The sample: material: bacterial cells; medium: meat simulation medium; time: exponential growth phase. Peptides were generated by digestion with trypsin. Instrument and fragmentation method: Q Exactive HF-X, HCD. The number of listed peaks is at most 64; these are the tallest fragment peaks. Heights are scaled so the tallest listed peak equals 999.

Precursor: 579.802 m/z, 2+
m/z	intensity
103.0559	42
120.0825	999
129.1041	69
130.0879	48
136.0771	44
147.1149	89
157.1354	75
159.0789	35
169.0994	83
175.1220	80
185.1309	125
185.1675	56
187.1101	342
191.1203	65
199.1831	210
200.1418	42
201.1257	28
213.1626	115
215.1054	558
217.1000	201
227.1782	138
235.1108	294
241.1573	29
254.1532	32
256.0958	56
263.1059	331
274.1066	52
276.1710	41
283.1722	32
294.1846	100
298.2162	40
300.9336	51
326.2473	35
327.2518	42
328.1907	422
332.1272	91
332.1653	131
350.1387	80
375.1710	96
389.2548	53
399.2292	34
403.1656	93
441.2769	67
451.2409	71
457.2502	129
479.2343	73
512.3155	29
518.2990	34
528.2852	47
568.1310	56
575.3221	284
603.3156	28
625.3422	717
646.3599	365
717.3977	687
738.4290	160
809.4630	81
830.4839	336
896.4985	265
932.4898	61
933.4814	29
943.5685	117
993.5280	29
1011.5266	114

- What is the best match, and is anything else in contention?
  FDSALPAYFK (99%)

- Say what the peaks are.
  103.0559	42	?
120.0825	999	imm F
129.1041	69	y1-H2O
130.0879	48	y1-NH3
136.0771	44	imm Y
147.1149	89	y1
157.1354	75	?
159.0789	35	?
169.0994	83	?
175.1220	80	?
185.1309	125	?
185.1675	56	?
187.1101	342	?
191.1203	65	?
199.1831	210	?
200.1418	42	?
201.1257	28	?
213.1626	115	?
215.1054	558	?
217.1000	201	?
227.1782	138	?
235.1108	294	a2
241.1573	29	?
254.1532	32	?
256.0958	56	int. DSA-H2O
263.1059	331	b2
274.1066	52	int. DSA
276.1710	41	?
283.1722	32	?
294.1846	100	y2
298.2162	40	?
300.9336	51	?
326.2473	35	?
327.2518	42	?
328.1907	422	?
332.1272	91	b3-H2O
332.1653	131	int. PAY
350.1387	80	b3
375.1710	96	?
389.2548	53	?
399.2292	34	?
403.1656	93	b4-H2O
441.2769	67	?
451.2409	71	?
457.2502	129	y3
479.2343	73	int. PAYF
512.3155	29	?
518.2990	34	?
528.2852	47	y4
568.1310	56	?
575.3221	284	?
603.3156	28	?
625.3422	717	y5
646.3599	365	?
717.3977	687	?
738.4290	160	y6
809.4630	81	y7
830.4839	336	?
896.4985	265	y8
932.4898	61	?
933.4814	29	?
943.5685	117	?
993.5280	29	?
1011.5266	114	y9
Apparently also in the isolation window: DVLLAAGELTR (2+, m/z 579.34): y1 175.1220, b2 215.1054, y2 276.1710, b3 328.1907, y3 389.2548, b4 441.2769, b5 512.3155, y4 518.2990, y5 575.3221, y6 646.3599, y7 717.3977, y8 830.4839, y9 943.5685